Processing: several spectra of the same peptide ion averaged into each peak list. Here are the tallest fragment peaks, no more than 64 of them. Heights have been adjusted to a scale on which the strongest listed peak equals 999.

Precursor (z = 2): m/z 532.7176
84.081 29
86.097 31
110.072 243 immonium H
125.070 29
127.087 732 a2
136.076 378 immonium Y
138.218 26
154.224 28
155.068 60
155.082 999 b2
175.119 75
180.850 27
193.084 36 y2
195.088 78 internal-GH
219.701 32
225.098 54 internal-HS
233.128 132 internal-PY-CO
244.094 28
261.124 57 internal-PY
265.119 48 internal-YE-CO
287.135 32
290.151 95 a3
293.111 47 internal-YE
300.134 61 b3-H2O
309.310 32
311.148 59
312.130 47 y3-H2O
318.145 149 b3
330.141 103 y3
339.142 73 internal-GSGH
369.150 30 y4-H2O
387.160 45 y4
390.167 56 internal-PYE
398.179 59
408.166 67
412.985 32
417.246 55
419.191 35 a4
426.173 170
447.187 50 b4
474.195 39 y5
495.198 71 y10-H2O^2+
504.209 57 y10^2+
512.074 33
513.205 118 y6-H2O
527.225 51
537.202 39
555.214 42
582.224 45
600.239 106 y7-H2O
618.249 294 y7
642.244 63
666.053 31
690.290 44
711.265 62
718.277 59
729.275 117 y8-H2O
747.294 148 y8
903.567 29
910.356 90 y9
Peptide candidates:
* GPYESGSGHSS | 99%
Modified residues: none
Elemental formula: C43H61N13O19
Theoretical neutral mass: 1063.4207 Da
Matched intensity: 77%
Backbone bonds with an ion: 8 of 10
Protein: Hornerin (HRNR, Q86YZ3)
Residues the ladder does not order: S5-G6

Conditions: Sampled organism(s): Homo sapiens. For these spectra the fragmentation method was HCD.